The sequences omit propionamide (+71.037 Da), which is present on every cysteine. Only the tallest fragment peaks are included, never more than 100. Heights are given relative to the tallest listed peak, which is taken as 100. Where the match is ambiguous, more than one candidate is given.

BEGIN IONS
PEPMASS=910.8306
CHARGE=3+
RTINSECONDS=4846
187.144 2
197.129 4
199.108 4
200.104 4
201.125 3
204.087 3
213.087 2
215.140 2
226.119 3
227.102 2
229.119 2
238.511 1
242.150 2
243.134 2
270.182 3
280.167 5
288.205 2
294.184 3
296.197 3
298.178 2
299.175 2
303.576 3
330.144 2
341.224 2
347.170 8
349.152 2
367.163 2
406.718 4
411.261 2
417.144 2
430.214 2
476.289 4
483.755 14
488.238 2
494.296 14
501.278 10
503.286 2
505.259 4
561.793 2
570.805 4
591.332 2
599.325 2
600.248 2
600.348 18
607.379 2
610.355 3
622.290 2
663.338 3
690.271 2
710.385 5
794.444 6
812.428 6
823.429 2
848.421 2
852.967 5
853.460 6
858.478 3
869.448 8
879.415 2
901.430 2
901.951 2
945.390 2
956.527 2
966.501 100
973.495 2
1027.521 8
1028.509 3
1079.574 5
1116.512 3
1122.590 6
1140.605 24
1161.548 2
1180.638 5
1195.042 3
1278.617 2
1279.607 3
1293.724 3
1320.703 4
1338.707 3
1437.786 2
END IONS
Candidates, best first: {"QAFPSPQGTLLPTVLTLPGPDVPQTR": "99%"}
PTMs: none | Precursor mass error: -1.9 ppm | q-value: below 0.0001 | Source protein: Kelch domain containing 7A (KLHDC7A, A0AAA9T410) | Location: 770-795 | Taxon: Bos taurus | Precursor neutral mass: 2729.470 Da
Ion assignments: 501.28 (y4); 600.35 (y5); 812.43 (y7); 406.72 (y7++); 869.45 (y8); 966.50 (y9); 483.76 (y9++); 1180.64 (y11); 1293.72 (y12); 200.10 (b2); 347.17 (b3); 1027.52 (b10); 1140.61 (b11); 1338.71 (b13); 1437.79 (b14); 330.14 (b3-NH3); 1122.59 (b11-H2O); 1320.70 (b13-H2O); 187.14 (int TL-CO); 197.13 (int VP); 199.11 (int PT); 201.13 (int TV); 213.09 (int PD); 215.14 (int TL); 226.12 (int PQ); 280.17 (int PTV-H2O); 298.18 (int PTV); 367.16 (int PGPD); 411.26 (int LPTV); 610.36 (int PQGTLL)

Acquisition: Biological source: Bos taurus. Sample details: strain: German Holstein; material: kidney cortex and medulla; medium: total mixed ration, 15% crude protein. The proteins underwent trypsin digestion. Spectrometer: Q Exactive HF.